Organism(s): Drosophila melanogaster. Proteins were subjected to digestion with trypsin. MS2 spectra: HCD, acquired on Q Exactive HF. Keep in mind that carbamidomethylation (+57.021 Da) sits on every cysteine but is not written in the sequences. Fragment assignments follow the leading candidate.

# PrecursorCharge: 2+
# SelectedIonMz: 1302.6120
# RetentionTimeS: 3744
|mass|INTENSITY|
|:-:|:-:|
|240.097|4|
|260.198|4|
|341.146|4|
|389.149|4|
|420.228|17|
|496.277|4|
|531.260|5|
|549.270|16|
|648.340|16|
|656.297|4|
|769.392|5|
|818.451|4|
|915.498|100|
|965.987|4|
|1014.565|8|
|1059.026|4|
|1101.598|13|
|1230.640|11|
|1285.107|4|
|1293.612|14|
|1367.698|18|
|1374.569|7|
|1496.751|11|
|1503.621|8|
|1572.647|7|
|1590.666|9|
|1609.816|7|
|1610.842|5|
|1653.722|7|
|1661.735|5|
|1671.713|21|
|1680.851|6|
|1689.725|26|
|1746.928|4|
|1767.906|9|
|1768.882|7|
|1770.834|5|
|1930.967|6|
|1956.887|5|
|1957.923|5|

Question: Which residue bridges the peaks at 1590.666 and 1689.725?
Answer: The separation is 99.059, consistent with valine (V) at residue mass 99.068.

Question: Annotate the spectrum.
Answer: [(240.10, "b2-H2O"), (260.20, "y2"), (341.15, "b3-H2O"), (389.15, "int(VEC)"), (420.23, "y3"), (496.28, "int(PGIVE)"), (531.26, "y4-H2O"), (549.27, "y4"), (648.34, "y5"), (818.45, "y7"), (915.50, "y8"), (965.99, "y17++"), (1014.57, "y9"), (1059.03, "y19++"), (1101.60, "y10"), (1230.64, "y11"), (1293.61, "precursor-H2O++"), (1367.70, "y12"), (1374.57, "b12"), (1496.75, "y13"), (1503.62, "b13"), (1572.65, "b14-H2O"), (1590.67, "b14"), (1609.82, "y14"), (1661.74, "a15"), (1671.71, "b15-H2O"), (1680.85, "y15"), (1689.73, "b15"), (1767.91, "y16"), (1930.97, "y17"), (1956.89, "b18")]

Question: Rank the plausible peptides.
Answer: EQTEGEYSALEHESVPGIVECLK (99%)

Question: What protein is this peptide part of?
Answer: Isocitric dehydrogenase subunit beta (Idh3b, Q9VD58), residues 154 to 176.